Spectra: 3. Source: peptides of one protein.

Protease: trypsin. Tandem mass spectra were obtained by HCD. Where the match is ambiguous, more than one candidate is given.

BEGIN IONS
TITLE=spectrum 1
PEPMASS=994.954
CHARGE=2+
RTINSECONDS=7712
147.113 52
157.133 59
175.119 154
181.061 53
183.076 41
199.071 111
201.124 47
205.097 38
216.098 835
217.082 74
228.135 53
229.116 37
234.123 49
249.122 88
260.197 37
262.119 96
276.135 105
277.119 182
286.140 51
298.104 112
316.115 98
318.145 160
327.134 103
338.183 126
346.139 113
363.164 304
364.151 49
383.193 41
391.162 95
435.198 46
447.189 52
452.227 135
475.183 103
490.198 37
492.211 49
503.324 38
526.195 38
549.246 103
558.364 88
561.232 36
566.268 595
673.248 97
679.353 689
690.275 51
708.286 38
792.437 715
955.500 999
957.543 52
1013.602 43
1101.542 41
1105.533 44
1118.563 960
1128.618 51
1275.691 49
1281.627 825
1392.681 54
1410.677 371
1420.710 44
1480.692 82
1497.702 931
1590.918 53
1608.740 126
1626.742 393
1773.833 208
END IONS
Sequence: TNFESEYYYLLNNYR (confidence 99%)
Fragment matches:
955.500	y7
1118.563	y8
1497.702	y11
216.098	b2
1281.627	y9
792.437	y6
679.353	y5
566.268	y4
1626.742	y12
1410.677	y10
363.164	b3
277.119	FE internal
175.119	y1
452.227	y3
1608.740	y12-H2O
338.183	y2
346.139	b3-NH3
199.071	b2-NH3
327.134	YY internal
549.246	y4-NH3
475.183	b4-NH3
262.119	NF internal
391.162	NFE internal
249.122	FE-CO internal
217.082	ES internal
228.135	LN internal
690.275	b6-H2O
364.151	FES internal
492.211	b4
234.123	NF-CO internal
435.198	y3-NH3
1101.542	y8-NH3
708.286	b6
490.198	YYY internal
561.232	b5-H2O

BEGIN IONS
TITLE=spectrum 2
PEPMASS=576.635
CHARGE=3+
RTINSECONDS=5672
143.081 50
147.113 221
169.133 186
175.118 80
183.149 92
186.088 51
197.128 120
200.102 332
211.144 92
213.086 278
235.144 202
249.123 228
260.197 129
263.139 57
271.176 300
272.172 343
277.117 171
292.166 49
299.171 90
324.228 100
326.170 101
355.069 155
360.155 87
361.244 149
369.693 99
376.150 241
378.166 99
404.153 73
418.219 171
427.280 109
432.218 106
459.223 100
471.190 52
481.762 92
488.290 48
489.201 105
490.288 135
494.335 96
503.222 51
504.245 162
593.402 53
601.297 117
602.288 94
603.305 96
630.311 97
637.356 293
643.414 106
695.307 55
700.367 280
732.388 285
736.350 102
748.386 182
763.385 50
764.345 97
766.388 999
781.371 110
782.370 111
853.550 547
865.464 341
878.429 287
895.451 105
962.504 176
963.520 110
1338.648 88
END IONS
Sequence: VYKPDYPVEFETIK (confidence 99%)
Fragment matches:
766.388	b6
865.464	y7
637.356	y5
376.150	PDY internal
147.113	y1
235.144	a2
748.386	y6-H2O
962.504	b8
504.245	YKPD internal
361.244	y3
490.288	y4
260.197	y2
432.218	b7^2+
326.170	PVE internal
378.166	FET internal
603.305	b5
360.155	FET-H2O internal
263.139	b2
488.290	b4
Probable co-eluting peptide: AAGVPIIVAVNK, 2+, precursor 576.36. Ions: b2 143.081, b3 200.102, b4 299.171, y6 643.414, y8 853.550

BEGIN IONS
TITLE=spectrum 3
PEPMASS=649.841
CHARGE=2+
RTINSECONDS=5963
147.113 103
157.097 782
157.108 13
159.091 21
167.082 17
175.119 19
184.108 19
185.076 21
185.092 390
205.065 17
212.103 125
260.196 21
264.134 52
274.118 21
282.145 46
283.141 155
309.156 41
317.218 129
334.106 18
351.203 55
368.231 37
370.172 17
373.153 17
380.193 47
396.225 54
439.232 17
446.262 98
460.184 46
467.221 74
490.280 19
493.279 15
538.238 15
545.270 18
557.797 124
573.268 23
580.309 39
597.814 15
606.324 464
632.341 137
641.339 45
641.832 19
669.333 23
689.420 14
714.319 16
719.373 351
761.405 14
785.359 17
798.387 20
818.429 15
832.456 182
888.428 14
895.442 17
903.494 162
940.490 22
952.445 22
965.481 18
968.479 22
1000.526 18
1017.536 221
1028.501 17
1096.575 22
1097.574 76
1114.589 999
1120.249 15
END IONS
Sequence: SPPNAISWEGLK (confidence 99%)
Fragment matches:
1114.589	y10
157.097	a2
606.324	y11^2+
185.092	b2
719.373	y6
1017.536	y9
832.456	y7
903.494	y8
283.141	PNA internal
632.341	y5
317.218	y3
212.103	PN internal
557.797	y10^2+
147.113	y1
446.262	y4
467.221	b5
396.225	PNAI internal
264.134	b3-H2O
380.193	PPNA internal
460.184	SWEG internal
282.145	b3
309.156	PPN internal
580.309	b6
669.333	PNAISW internal
1096.575	y10-H2O
274.118	SW internal
260.196	y2
159.091	immonium W
184.108	PN-CO internal
373.153	WEG internal
439.232	a5
167.082	b2-H2O
597.814	y11-NH3^2+
493.279	PPNAI internal

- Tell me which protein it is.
  KAP NTPase domain-containing protein (Bd0194, Q6MR98, Bdellovibrio bacteriovorus).

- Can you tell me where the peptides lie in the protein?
  TNFESEYYYLLNNYR (382-396), SPPNAISWEGLK (497-508), VYKPDYPVEFETIK (623-636).

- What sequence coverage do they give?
  The peptides cover 41 of the 750 residues, i.e. 5%.